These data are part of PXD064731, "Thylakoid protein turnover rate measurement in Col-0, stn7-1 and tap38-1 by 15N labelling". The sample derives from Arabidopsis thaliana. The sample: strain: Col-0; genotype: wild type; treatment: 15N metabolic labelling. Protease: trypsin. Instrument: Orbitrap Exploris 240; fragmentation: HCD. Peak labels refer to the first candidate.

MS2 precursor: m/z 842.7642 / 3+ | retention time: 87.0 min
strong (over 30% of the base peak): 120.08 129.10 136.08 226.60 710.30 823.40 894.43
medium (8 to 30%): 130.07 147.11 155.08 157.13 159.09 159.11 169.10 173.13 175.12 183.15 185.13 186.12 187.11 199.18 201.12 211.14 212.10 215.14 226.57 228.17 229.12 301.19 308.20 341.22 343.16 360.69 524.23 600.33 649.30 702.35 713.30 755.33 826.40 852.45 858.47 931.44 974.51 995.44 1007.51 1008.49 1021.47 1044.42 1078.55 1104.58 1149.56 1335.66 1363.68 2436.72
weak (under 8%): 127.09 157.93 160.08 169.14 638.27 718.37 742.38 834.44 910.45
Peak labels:
147.11 y1+ +K
524.23 y4+ +DFD
710.30 y6+ +GE
823.40 y7+ +I
894.43 y8+ +A
1007.51 y9+ +L
1078.55 y10+ +A
1363.68 y13+ +GDI
187.11 b2+ +SV
1335.66 b12+
852.45 b16++
129.10 y1-H2O+
169.10 b2-H2O+
159.11 a2+
308.20 PPI internal
120.08 F immonium
Suggested sequence: SVKPPIFSC(+57.02)FGDIALAIGEDFDK (fairly high, 90%)
Formula: C116H176N26O35S
Calculated monoisotopic mass: 2525.2512 Da
Explained intensity: 44%
Backbone bonds with an ion: 10 of 22
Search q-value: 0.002
From protein: Importin subunit beta-1 (KPNB1, Q9FJD4)
Residues: 706-728